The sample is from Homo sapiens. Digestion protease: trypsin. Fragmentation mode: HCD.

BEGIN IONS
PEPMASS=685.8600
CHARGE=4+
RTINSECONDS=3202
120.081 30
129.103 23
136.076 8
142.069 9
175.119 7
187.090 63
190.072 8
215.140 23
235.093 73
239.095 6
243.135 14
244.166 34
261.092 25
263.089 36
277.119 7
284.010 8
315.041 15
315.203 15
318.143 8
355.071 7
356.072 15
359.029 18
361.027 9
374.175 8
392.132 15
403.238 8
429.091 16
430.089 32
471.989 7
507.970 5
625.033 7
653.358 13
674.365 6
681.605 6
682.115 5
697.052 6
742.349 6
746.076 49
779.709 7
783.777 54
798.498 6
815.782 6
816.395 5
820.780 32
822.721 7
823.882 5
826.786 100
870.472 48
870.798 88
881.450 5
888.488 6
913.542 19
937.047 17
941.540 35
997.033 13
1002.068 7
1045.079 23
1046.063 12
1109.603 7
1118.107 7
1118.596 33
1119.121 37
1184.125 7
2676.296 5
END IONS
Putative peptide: MMEIFSETKDVFQLKDLEKIAPK
Match confidence: 0.90
Alternative assignments: none in contention
Mods: none; Elemental formula: C124H202N28O37S2; Monoisotopic mass: 2739.4227 Da; Mass error: -4.3 ppm; Bonds covered: 10 of 22; Measured neutral mass: 2739.411 Da; Order not shown by the fragments: S6-E7, T8-K15, L17-I20, P22-K23
Identified fragments: {"244.17": "y2 +PK", "315.20": "y3 +A", "798.50": "y7", "913.54": "y8 +D", "937.05": "y16^2", "625.03": "y16^3", "1045.08": "y18^2 +SE", "697.05": "y18^3", "1118.60": "y19^2 +F", "746.08": "y19^3", "783.78": "y20^3 +I", "826.79": "y21^3 +E", "870.47": "y22^3 +M", "263.09": "b2 +MM", "392.13": "b3 +E", "129.10": "y1-H2O", "1109.60": "y19-H2O^2", "235.09": "a2", "681.61": "precursor-NH3^4", "215.14": "int. EI-CO", "243.14": "int. EI", "261.09": "int. ME", "374.18": "int. MEI", "120.08": "F immonium"}